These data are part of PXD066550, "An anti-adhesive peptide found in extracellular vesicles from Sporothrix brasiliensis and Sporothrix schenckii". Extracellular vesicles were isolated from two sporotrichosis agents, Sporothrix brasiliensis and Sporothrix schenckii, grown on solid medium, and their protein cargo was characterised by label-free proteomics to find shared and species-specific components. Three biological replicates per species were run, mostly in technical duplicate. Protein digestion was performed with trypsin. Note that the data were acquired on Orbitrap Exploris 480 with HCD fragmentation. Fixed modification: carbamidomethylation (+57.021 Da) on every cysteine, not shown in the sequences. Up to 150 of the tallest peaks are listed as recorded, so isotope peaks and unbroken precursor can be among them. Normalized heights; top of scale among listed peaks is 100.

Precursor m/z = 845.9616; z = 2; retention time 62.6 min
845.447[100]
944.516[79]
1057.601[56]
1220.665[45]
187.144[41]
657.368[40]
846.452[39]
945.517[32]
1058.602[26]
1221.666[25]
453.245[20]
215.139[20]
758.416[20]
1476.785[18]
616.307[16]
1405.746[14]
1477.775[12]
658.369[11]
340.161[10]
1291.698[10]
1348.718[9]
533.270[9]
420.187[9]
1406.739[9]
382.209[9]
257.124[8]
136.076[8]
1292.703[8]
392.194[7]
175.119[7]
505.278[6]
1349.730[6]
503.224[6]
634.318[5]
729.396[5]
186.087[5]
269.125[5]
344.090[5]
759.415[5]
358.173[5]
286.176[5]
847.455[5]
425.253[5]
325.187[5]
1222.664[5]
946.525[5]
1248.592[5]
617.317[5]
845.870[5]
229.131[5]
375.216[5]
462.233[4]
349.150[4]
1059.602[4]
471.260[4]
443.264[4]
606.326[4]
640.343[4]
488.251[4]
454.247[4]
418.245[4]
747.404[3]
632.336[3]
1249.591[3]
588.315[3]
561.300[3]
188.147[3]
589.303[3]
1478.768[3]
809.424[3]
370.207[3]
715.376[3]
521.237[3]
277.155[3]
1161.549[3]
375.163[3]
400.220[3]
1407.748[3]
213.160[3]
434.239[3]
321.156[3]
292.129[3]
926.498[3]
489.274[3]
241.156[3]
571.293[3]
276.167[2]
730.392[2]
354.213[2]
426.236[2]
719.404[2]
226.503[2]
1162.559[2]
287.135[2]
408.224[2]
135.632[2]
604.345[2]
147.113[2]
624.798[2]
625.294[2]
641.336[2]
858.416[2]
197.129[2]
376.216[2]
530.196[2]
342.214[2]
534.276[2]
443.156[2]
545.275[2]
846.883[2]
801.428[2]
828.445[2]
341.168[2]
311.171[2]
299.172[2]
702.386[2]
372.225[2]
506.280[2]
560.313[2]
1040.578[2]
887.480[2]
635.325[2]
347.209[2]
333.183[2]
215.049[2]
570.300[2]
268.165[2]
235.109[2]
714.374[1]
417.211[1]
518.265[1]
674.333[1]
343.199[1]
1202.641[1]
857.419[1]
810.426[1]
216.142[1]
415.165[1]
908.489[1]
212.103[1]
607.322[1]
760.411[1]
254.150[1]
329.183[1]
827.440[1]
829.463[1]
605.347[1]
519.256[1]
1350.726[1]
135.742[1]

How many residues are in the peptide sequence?
18 amino acid residues.

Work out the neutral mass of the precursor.
Subtract 1.00728 from the m/z and multiply the result by 2: 1689.909 Da.

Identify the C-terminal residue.
Arginine, i.e. R.

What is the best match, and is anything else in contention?
TIAGGAYIVSTPAAAATR, 0.99

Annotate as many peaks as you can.
y1 at 175.12, y2 at 276.17, y4 at 418.25, y5 at 489.27, y6 at 560.31, y7 at 657.37, y8 at 758.42, y10 at 944.52, y11 at 1057.60, y12 at 1220.67, y13 at 1291.70, y14 at 1348.72, y15 at 1405.75, y16 at 1476.79, b2 at 215.14, b3 at 286.18, b4 at 343.20, b5 at 400.22, b6 at 471.26, b7 at 634.32, b8 at 747.40, b13 at 1202.64, y7-NH3 at 640.34, y9-H2O at 827.44, y10-H2O at 926.50, y11-NH3 at 1040.58, b2-H2O at 197.13, b3-H2O at 268.17, b4-H2O at 325.19, b5-H2O at 382.21, b6-H2O at 453.25, b7-H2O at 616.31, b8-H2O at 729.40, a2 at 187.14, a5 at 372.23, a6 at 443.26, a7 at 606.33, a8 at 719.40, int(AGG) at 186.09, int(IV) at 213.16, int(AY) at 235.11, int(AGGA) at 257.12, int(YI) at 277.16, int(GAY) at 292.13, int(IAGG) at 299.17, int(PAAA) at 311.17, int(GGAY) at 349.15, imm. Y at 136.08, a2 isotope at 188.15, b2 isotope at 216.14, b6-H2O isotope at 454.25, b7 isotope at 635.33, y7 isotope at 658.37, y8 isotope at 759.42, y8 2nd isotope at 760.41, y10 isotope at 945.52, y10 2nd isotope at 946.53, y11 isotope at 1058.60, y11 2nd isotope at 1059.60, y12 isotope at 1221.67, y12 2nd isotope at 1222.66, y13 isotope at 1292.70, y14 isotope at 1349.73, y14 2nd isotope at 1350.73, y15 isotope at 1406.74, y15 2nd isotope at 1407.75

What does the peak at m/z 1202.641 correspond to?
That peak, m/z 1202.641, is b13: the first 13 residues (TIAGGAYIVSTPA), charge 1+.

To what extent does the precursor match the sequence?
m/z (calc) = 845.9598; error = +2.2 ppm.

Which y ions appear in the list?
y1, y2, y4, y5, y6, y7, y8, y10, y11, y12, y13, y14, y15 and y16.

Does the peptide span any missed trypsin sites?
Zero.